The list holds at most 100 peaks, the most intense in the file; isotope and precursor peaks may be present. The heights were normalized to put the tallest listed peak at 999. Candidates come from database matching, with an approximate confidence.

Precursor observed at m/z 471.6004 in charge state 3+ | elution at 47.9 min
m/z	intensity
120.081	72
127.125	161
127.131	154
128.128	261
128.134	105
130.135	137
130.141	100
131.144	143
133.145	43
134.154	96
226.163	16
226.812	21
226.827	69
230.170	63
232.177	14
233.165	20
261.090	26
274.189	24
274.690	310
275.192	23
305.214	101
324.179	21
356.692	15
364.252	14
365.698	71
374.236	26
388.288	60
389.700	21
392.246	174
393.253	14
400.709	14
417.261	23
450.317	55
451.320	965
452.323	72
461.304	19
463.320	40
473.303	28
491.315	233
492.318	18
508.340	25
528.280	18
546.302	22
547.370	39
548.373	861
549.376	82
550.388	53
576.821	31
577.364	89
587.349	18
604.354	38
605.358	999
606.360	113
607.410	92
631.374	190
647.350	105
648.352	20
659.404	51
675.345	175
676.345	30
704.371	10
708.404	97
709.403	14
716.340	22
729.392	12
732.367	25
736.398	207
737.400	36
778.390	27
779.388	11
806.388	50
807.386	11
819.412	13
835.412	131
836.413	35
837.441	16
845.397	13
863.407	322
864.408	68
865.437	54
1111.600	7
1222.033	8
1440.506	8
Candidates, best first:
* FLREEMGVK(tmtpro), 0.99
Mods: a TMTpro tag on K9 | Chemical formula: C57[13C]7H106N14[15N]2O17S | Theoretical neutral mass: 1411.7818 Da | Explained intensity: 46% | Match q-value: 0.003 | Order not fixed by the main ion series: F1-L2
Assigned peaks:
451.320	y1
863.407	b7
128.128	reporter
675.345	b5
127.125	reporter
127.131	reporter
131.144	reporter
130.135	reporter
835.412	a7
647.350	a5
128.134	reporter
305.214	whole tag
130.141	reporter
134.154	reporter
607.410	y3
120.081	Imm-F
452.323	y1 13C
864.408	b7 13C
550.388	y2
806.388	b6
133.145	reporter
836.413	a7 13C
576.821	y7++
676.345	b5 13C
778.390	a6
417.261	b3
546.302	b4
648.352	a5 13C
233.165	a2
528.280	int LREE
226.163	y1++
845.397	b7-H2O
807.386	b6 13C
779.388	a6 13C

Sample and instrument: The proteins underwent trypsin digestion. These spectra were measured on Orbitrap Fusion Lumos.